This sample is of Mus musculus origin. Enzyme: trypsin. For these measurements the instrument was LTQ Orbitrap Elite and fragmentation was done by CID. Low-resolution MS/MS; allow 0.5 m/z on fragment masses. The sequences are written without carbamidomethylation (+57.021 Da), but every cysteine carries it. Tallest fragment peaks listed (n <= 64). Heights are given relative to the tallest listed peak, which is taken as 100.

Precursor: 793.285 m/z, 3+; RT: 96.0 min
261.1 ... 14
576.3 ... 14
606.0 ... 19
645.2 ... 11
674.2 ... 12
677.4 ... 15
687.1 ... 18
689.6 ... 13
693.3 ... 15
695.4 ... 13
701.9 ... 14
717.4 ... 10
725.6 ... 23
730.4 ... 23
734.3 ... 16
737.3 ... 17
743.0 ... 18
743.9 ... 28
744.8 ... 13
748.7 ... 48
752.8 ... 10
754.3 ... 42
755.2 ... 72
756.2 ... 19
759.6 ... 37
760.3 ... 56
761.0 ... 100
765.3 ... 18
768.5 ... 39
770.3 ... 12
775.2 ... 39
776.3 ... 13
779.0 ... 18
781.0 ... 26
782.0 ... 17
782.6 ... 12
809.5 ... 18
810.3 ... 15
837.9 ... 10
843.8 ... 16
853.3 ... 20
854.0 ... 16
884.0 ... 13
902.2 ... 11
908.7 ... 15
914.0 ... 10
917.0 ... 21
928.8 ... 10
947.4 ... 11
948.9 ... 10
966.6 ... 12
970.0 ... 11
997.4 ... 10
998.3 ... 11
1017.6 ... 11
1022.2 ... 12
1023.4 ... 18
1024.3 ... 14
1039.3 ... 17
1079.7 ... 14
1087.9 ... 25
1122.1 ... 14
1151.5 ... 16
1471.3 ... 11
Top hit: S(ph)PES(ph)LSS(ph)PAMEDLAM(ox)EWGGK
Probability correct: 60%
Other candidates: S(ph)PESLS(ph)S(ph)PAMEDLAM(ox)EWGGK - 25%
Same sequence; the site is what is uncertain.
Observed mass: 2376.833 Da
Ion assignments (best match):
prec-H3PO4+++ 761.0
b13-H3PO4++ 743.9
b18++ 1087.9
y14++ 809.5
y10 1151.5
y12++ 677.4
y3 261.1
y5 or y10++ 576.3
b16++ 966.6
b5 674.2
b15++ 902.2
b9-H3PO4 998.3
b12 1471.3